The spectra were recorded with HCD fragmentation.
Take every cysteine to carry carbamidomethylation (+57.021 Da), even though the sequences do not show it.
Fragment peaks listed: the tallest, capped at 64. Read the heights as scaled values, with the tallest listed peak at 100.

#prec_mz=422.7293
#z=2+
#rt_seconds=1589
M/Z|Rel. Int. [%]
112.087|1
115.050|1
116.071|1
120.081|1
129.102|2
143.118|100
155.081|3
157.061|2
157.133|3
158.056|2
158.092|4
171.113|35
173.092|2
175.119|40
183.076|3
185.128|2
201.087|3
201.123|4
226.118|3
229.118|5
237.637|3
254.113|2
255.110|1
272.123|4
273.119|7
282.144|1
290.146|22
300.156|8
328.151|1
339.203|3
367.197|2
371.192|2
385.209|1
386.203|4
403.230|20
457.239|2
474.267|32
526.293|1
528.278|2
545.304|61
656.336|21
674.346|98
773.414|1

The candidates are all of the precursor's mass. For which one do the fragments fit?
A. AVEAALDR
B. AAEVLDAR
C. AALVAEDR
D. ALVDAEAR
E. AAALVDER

Answer: A
b and y ions that find a matching peak: 11 for A, 6 for B, 3 for C, 3 for D and 2 for E.

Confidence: secure
Explained peaks:
y1 175.119
y2 290.146
y3 403.230
y4 474.267
y4^2+ 237.637
y5 545.304
y6 674.346
y7 773.414
b2 171.113
b3 300.156
b4 371.192
y1-NH3 158.092
y2-NH3 273.119
y3-NH3 386.203
y4-NH3 457.239
y5-NH3 528.278
y6-H2O 656.336
b3-H2O 282.144
a2 143.118
AL-CO internal 157.133
EA-CO internal 173.092
EA-H2O internal 183.076
AL internal 185.128
EA internal 201.087
VE-CO internal 201.123
VE internal 229.118
EAA-H2O internal 254.113
EAA internal 272.123
EAAL internal 385.209
R-NH3 immonium 112.087